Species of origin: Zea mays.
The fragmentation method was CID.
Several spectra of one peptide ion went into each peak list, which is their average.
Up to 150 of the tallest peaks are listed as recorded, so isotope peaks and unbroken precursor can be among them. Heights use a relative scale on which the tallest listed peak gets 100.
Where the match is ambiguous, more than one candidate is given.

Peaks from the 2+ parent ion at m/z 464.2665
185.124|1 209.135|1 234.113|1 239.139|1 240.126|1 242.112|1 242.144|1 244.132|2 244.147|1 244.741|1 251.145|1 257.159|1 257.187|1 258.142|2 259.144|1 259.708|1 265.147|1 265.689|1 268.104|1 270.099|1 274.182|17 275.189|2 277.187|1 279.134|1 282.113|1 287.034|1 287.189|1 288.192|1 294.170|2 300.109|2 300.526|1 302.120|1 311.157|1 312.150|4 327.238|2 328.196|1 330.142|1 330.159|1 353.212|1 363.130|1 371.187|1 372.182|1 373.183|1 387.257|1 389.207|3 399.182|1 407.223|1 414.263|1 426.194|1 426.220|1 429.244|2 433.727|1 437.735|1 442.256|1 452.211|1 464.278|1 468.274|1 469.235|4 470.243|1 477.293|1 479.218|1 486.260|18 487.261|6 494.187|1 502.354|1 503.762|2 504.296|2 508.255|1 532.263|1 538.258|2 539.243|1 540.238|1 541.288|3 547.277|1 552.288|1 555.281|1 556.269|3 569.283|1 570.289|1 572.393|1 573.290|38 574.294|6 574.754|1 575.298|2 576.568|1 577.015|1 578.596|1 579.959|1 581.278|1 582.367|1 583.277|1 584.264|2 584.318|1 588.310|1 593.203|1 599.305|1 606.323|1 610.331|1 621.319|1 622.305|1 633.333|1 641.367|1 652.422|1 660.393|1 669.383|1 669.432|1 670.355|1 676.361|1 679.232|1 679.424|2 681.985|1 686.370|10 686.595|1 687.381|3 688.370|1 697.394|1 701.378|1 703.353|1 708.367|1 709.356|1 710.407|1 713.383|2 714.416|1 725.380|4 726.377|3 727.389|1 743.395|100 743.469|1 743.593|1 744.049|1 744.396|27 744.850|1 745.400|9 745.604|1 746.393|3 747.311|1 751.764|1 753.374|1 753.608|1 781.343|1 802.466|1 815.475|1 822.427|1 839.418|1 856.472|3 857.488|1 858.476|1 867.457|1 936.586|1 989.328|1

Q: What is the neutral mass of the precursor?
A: 926.518 Da [(m/z − 1.00728) × 2].

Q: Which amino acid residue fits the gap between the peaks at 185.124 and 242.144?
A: The gap amounts to 57.020; the matching residue is glycine (G) at residue mass 57.021.

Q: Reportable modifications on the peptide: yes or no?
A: No modifications to list.

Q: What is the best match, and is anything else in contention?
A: ALGLSPDVR (confident, 99%)

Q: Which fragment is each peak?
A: 185.124 b2; 240.126 GLS-H2O internal; 242.144 b3; 257.159 y2-NH3; 258.142 GLS internal; 274.182 y2; 275.189 y2 isotope; 300.109 SPD internal; 312.150 PDV internal; 372.182 y3-NH3; 373.183 y3-NH3 isotope; 389.207 y3; 399.182 SPDV internal; 414.263 a5; 442.256 b5; 469.235 y4-NH3; 470.243 y4-NH3 isotope; 486.260 y4; 487.261 y4 isotope; 555.281 y5-H2O; 556.269 y5-NH3; 573.290 y5; 574.294 y5 isotope; 575.298 y5 2nd isotope; 686.370 y6; 687.381 y6 isotope; 725.380 y7-H2O; 726.377 y7-H2O isotope; 727.389 y7-H2O 2nd isotope; 743.395 y7; 856.472 y8; 857.488 y8 isotope

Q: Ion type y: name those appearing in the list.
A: y2, y3, y4, y5, y6, y7 and y8.

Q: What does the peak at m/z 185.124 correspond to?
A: m/z 185.124 corresponds to b2, i.e. the first 2 residues (AL), charge 1+.

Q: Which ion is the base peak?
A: m/z 743.395 is labelled y7, which refers to the last 7 residues (GLSPDVR), charge 1+.

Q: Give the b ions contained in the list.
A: b2, b3 and b5.